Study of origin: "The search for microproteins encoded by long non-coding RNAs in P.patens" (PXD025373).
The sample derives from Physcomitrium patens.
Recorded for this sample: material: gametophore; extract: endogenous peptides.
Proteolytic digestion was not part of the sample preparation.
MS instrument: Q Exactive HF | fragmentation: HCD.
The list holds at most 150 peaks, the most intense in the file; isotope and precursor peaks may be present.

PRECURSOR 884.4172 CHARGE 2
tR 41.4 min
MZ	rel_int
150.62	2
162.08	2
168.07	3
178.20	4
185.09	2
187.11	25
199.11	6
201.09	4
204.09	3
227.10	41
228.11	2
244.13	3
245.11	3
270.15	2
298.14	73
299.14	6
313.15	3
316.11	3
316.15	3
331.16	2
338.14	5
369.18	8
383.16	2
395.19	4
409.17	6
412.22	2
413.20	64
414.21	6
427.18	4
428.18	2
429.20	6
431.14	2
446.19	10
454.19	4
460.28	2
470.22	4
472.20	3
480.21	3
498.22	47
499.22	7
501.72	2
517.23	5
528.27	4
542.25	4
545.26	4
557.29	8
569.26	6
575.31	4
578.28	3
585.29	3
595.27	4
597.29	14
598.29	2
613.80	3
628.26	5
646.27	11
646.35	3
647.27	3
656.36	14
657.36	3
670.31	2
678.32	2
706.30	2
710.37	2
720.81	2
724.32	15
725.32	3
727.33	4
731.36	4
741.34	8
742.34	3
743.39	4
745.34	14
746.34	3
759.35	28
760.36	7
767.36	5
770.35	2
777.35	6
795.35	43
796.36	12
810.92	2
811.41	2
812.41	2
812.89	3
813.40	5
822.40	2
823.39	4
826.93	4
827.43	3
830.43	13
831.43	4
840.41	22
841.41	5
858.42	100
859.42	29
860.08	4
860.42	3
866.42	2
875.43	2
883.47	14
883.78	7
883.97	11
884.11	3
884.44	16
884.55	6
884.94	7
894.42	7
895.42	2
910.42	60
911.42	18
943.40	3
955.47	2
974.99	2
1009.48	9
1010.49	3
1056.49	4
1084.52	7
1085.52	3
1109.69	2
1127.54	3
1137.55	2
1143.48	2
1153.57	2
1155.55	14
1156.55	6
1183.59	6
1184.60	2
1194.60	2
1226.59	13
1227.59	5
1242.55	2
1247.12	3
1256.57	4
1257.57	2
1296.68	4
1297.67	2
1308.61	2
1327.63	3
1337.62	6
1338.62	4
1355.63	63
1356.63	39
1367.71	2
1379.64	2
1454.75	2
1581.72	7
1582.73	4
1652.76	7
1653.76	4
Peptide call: DSKDAEIVPEAAEPEAP (99%)
Formula: C75H118N18O31
Theoretical neutral mass: 1766.8210 Da
Precursor error: -0.7 ppm
Backbone bonds with an ion: 14 of 16
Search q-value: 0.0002
From protein: Uncharacterized protein (LOC112274277, A0A2K1IR35)
Precursor neutral mass: 1766.820 Da
Stretches of unproven order: D1-K3
Annotation: y2 187.11, internal PE-CO 199.11, internal AE 201.09, internal PE 227.10, internal PE iso1 228.11, internal KD 244.13, y3-H2O 298.14, y3-H2O iso1 299.14, b3-H2O 313.15, internal DAE 316.11, y3 316.15, b3 331.16, internal PEAA 369.18, y4-H2O 395.19, y4 413.20, y4 iso1 414.21, internal AEPE 427.18, b4-H2O 428.18, internal DAEI 429.20, b4 446.19, internal PEAAE 498.22, internal PEAAE iso1 499.22, b5 517.23, y5 542.25, b11²⁺ 578.28, y6-H2O 595.27, b12²⁺ 613.80, b6-H2O 628.26, b6 646.27, b6 iso1 647.27, b13²⁺ 678.32, a7 731.36, b7-H2O 741.34, b7-H2O iso1 742.34, b7 759.35, b7 iso1 760.36, y8-H2O 795.35, y8-H2O iso1 796.36, a8 830.43, a8 iso1 831.43, b8-H2O 840.41, b8-H2O iso1 841.41, b8 858.42, b8 iso1 859.42, y9 910.42, y9 iso1 911.42, b9 955.47, y10 1009.48, y10 iso1 1010.49, b10 1084.52, b10 iso1 1085.52, b11-H2O 1137.55, b11 1155.55, b11 iso1 1156.55, b12 1226.59, b12 iso1 1227.59, a13 1327.63, b13-H2O 1337.62, b13-H2O iso1 1338.62, b13 1355.63, b13 iso1 1356.63, b15 1581.72, b15 iso1 1582.73, b16 1652.76, b16 iso1 1653.76